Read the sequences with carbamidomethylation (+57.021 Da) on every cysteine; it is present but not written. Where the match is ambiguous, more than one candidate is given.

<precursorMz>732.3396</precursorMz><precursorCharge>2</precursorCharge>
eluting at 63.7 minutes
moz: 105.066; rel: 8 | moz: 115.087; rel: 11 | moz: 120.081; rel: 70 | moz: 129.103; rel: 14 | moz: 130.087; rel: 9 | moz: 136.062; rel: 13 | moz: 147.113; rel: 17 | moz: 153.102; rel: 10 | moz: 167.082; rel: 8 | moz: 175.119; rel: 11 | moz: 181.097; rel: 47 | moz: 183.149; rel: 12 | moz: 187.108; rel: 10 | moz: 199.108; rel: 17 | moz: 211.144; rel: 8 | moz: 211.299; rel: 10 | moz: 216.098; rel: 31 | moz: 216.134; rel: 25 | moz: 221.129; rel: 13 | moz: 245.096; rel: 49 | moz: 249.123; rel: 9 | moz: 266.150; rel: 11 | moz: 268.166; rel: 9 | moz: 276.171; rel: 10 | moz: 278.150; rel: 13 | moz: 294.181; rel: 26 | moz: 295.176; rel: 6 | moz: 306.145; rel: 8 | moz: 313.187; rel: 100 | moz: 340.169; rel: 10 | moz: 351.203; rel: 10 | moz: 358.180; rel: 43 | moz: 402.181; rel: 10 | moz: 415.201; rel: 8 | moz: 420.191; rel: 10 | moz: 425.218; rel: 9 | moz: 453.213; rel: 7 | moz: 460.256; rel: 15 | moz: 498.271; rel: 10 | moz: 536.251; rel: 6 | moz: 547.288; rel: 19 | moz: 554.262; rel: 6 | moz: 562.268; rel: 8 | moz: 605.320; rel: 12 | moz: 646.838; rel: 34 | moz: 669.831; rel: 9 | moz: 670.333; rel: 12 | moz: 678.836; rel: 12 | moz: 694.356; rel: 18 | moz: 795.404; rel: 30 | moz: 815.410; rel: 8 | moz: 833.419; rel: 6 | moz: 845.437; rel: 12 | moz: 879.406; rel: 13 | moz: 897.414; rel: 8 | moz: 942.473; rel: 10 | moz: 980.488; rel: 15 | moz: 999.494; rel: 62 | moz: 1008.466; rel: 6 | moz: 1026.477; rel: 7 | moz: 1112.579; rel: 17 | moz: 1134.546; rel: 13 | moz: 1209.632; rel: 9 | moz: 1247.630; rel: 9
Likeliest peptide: M(ox)PLGFTFSFP(ox)CK [medium] / MP(ox)LGFTFSFP(ox)CK [very low]
Neutral mass: 1462.665 Da
Ion assignments (top candidate): immonium F = 120.081 | y1-H2O = 129.103 | y1-NH3 = 130.087 | y1 = 147.113 | b2-CH4SO = 181.097 | b2 = 245.096 | int PLG = 268.166 | b3-CH4SO = 294.181 | int GFT = 306.145 | b3-H2O = 340.169 | b4-CH4SO = 351.203 | b3 = 358.180 | y3-H2O = 402.181 | b4 = 415.201 | y3 = 420.191 | int GFTF = 453.213 | b5-CH4SO = 498.271 | b5 = 562.268 | b8-CH4SO = 833.419 | b8-H2O = 879.406 | b8 = 897.414 | b9-CH4SO = 980.488 | b9-H2O = 1026.477

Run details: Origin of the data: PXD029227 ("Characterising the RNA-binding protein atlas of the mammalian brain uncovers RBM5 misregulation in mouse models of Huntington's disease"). The sample was obtained from Mus musculus. Conditions of this sample: material: brain hemisphere dissociated cells; genotype: wild type (R6/2 littermate); treatment: not cross-linked; extract: oligo(dT) pull-down of RNA-bound peptides; method: Q Exactive HF, C18 nanoLC, DDA. Peptides were generated by digestion with trypsin. MS/MS fragmentation: HCD.